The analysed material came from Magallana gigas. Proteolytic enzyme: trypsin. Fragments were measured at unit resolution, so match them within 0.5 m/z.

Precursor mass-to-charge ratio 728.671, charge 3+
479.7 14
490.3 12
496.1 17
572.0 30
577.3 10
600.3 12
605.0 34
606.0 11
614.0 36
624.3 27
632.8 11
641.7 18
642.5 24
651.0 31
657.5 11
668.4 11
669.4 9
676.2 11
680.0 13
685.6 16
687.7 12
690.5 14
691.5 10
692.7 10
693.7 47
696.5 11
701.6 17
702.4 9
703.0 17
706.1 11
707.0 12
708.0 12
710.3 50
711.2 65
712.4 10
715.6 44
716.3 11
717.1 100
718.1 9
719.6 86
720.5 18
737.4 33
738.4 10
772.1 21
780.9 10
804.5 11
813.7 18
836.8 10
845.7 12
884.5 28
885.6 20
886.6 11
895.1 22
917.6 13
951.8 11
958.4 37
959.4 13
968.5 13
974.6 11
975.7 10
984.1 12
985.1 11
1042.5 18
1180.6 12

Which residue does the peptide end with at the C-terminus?
The residue is lysine (K).

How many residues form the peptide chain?
Its length is 19 residues.

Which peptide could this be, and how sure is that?
1) GPQLYHM(+15.99)DPSGTFIQYDAK (near certain, 99%)

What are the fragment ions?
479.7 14 b8++
490.3 12 ?
496.1 17 y4
572.0 30 b10++
577.3 10 ?
600.3 12 b11++
605.0 34 ?
606.0 11 ?
614.0 36 y11++
624.3 27 y5
632.8 11 ?
641.7 18 ?
642.5 24 ?
651.0 31 b12++
657.5 11 ?
668.4 11 a6
669.4 9 ?
676.2 11 ?
680.0 13 ?
685.6 16 ?
687.7 12 ?
690.5 14 ?
691.5 10 ?
692.7 10 ?
693.7 47 ?
696.5 11 ?
701.6 17 ?
702.4 9 ?
703.0 17 ?
706.1 11 ?
707.0 12 ?
708.0 12 ?
710.3 50 ?
711.2 65 ?
712.4 10 ?
715.6 44 ?
716.3 11 ?
717.1 100 ?
718.1 9 ?
719.6 86 ?
720.5 18 ?
737.4 33 y6
738.4 10 y6 isotope
772.1 21 ?
780.9 10 b14++
804.5 11 ?
813.7 18 ?
836.8 10 ?
845.7 12 ?
884.5 28 y7
885.6 20 y7 isotope
886.6 11 ?
895.1 22 y15++
917.6 13 b16-H2O++
951.8 11 ?
958.4 37 b8
959.4 13 b8 isotope
968.5 13 y8-NH3
974.6 11 ?
975.7 10 ?
984.1 12 b17++
985.1 11 ?
1042.5 18 y9
1180.6 12 ?

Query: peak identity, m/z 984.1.
For m/z 984.1, the assignment is b17++: the first 17 residues (GPQLYHMDPSGTFIQYD), charge 2+.

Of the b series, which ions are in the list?
b8, b10, b11, b12, b14 and b17.

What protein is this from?
Proteasome subunit alpha type (A0A8W8LRN8), residues 150 to 168 (not unique: other genes encoding it, 1).

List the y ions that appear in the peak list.
y4, y5, y6, y7, y9, y11 and y15.